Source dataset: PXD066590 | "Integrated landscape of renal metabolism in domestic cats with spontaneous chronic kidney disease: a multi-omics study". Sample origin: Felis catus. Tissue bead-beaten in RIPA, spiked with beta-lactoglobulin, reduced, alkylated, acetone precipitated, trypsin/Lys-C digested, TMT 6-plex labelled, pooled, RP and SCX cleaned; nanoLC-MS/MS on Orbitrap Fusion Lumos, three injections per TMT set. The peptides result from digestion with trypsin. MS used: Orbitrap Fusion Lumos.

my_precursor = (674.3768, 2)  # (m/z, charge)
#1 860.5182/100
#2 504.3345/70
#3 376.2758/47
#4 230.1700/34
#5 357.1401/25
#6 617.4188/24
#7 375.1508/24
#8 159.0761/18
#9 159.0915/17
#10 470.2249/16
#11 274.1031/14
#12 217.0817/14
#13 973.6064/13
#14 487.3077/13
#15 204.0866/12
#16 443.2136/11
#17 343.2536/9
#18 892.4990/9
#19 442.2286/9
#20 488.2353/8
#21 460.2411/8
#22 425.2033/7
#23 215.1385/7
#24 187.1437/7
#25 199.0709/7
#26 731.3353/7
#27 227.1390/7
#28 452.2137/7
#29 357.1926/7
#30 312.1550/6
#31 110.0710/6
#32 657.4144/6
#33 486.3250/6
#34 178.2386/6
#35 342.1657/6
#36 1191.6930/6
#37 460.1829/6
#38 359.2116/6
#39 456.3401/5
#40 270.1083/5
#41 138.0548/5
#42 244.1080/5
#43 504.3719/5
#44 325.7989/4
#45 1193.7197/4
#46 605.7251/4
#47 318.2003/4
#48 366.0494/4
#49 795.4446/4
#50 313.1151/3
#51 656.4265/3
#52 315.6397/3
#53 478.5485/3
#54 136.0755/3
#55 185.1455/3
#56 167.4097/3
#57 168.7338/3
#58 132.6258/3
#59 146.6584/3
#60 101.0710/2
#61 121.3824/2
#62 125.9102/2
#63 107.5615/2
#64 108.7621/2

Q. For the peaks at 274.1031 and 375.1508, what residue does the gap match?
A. The residue mass of threonine (T) is 101.0477, which matches the gap of 101.0477.

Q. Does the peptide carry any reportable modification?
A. Yes, it has a TMT 6/10/11-plex tag on K10.

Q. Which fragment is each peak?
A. 376.2758 is y1 +K(+229.16) | 504.3345 is y2 +Q | 617.4188 is y3 +I | 860.5182 is y5 +WG | 973.6064 is y6 +L | 487.3077 is y6²⁺ | 159.0761 is b2 +SA | 274.1031 is b3 +D | 375.1508 is b4 +T | 488.2353 is b5 +L | 731.3353 is b7 +WG | 486.3250 is y2-H2O | 656.4265 is y4-H2O | 657.4144 is y4-NH3 | 357.1401 is b4-H2O | 470.2249 is b5-H2O | 460.2411 is a5 | 187.1437 is int. TL-CO | 199.0709 is int. DT-H2O | 215.1385 is int. TL | 217.0817 is int. DT | 244.1080 is int. WG | 357.1926 is int. LWG | 101.0710 is imm Q | 159.0915 is imm W | 230.1700 is cleaved tag

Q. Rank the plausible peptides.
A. SADTLWGIQK(+229.16) (0.99)